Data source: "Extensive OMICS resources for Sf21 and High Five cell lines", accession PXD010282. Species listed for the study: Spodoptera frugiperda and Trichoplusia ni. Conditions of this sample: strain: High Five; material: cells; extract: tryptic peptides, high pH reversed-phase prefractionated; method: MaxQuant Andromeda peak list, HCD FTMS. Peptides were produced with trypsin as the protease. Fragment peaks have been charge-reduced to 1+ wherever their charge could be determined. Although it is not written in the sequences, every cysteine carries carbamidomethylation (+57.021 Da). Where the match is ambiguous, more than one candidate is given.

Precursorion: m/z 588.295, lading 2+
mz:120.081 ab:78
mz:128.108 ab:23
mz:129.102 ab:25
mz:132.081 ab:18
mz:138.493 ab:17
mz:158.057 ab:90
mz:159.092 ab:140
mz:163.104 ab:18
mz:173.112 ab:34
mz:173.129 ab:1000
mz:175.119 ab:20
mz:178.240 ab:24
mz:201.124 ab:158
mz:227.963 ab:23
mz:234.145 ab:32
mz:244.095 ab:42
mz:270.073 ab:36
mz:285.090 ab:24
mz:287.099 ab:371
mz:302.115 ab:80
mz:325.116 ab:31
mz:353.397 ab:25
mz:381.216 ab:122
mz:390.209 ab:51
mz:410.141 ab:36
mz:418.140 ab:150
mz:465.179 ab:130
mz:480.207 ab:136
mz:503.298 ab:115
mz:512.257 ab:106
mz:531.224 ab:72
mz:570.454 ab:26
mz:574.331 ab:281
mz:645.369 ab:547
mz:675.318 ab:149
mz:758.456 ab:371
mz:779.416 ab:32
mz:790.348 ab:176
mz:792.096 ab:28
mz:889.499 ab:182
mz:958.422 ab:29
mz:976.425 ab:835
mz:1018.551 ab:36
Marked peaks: 175.12: y1, 390.21: y3, 503.30: y4, 574.33: y5, 645.37: y6, 758.46: y7, 889.50: y8, 1018.55: y9, 158.06: b1, 287.10: b2, 418.14: b3, 531.22: b4, 270.07: b2-NH3
Proposed peptide: (carb)-NEMLAAITNR (weak, 45%); alternatively (carb)-NEMLAALTNR (weak, 45%)